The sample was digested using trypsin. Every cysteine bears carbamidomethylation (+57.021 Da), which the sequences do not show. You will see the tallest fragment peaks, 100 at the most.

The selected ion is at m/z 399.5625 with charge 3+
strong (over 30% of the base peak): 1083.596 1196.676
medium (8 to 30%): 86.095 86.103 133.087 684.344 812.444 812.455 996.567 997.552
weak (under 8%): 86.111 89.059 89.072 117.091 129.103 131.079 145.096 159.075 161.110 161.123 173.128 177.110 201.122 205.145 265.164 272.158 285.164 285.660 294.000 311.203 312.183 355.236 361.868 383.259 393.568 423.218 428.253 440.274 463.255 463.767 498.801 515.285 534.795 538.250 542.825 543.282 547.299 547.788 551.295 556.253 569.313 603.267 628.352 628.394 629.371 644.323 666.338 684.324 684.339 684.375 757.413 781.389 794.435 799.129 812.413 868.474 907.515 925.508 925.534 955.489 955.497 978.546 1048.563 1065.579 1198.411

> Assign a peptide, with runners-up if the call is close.
ISAIKDEHRK
ID confidence: very high, 99%

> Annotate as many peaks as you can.
86.095 (imm(L/I)); 129.103 (y1-18); 173.128 (a2); 201.122 (b2); 272.158 (b3); 285.164 (y4^2); 361.868 (y9^3); 428.253 (internal AIKD); 440.274 (y3); 551.295 (y4-18); 569.313 (y4); 666.338 (y5-18); 684.344 (y5); 757.413 (b7); 794.435 (y6-18); 812.444 (y6); 907.515 (y7-18); 925.534 (y7); 978.546 (y8-18); 996.567 (y8); 1065.579 (y9-18); 1083.596 (y9); 1196.676 (precursor)